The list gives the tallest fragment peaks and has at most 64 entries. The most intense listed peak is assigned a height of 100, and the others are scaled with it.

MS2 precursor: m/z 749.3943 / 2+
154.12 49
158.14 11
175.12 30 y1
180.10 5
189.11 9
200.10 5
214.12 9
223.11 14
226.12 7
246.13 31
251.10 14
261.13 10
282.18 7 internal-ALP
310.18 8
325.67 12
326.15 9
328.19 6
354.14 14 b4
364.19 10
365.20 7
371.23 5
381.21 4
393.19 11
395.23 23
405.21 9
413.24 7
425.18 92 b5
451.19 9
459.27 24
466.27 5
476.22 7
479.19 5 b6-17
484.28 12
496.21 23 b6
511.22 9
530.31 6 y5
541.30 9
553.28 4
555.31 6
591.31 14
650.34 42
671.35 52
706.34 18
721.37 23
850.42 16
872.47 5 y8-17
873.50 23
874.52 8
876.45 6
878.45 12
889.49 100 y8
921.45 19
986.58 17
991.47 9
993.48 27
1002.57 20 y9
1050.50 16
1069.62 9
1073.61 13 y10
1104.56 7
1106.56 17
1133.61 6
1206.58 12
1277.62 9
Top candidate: [Gln->pyro-Glu]-QGANAALPYVLANGR
ID confidence: probable, 90%
Elemental formula: C66H104N20O20; Species: Chlamydomonas reinhardtii; Measured neutral mass: 1496.774 Da; Residues whose order the peaks leave open: Q1-N4, P8-V10, L11-G14

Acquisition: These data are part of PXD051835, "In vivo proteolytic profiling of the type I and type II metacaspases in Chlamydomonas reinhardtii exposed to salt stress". The analysed material came from Chlamydomonas reinhardtii. Recorded for this sample: material: cells; extract: N-terminal peptides enriched by strong cation exchange; mix: wild type (light label) and metacaspase mutant (heavy label). The digesting enzyme was trypsin. The peptide ions were fragmented by HCD; the mass spectrometer was Q Exactive HF.